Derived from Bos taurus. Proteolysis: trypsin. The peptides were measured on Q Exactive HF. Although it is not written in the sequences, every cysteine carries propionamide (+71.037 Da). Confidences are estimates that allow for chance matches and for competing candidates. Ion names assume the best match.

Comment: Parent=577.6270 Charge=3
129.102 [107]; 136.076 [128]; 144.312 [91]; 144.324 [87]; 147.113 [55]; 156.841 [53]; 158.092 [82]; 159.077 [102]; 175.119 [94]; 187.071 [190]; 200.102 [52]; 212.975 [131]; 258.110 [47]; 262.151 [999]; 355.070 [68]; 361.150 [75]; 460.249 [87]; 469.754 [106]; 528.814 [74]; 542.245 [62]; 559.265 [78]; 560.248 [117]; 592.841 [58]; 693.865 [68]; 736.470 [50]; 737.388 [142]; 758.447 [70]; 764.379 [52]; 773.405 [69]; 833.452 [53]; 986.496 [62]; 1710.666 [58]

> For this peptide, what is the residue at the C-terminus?
R = arginine.

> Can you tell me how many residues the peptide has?
Length: 17 residues.

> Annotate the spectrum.
158.09 → y1-NH3
159.08 → a2
175.12 → y1
187.07 → b2
258.11 → b3
262.15 → y2
460.25 → y4
528.81 → y10²⁺
592.84 → y11²⁺
693.87 → y13²⁺
737.39 → y14²⁺
758.45 → y7

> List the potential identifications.
GEASSDQGQLGLKPTSR
Confidence in the match: 99%

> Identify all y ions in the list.
y1, y2, y4, y7, y10, y11, y13 and y14.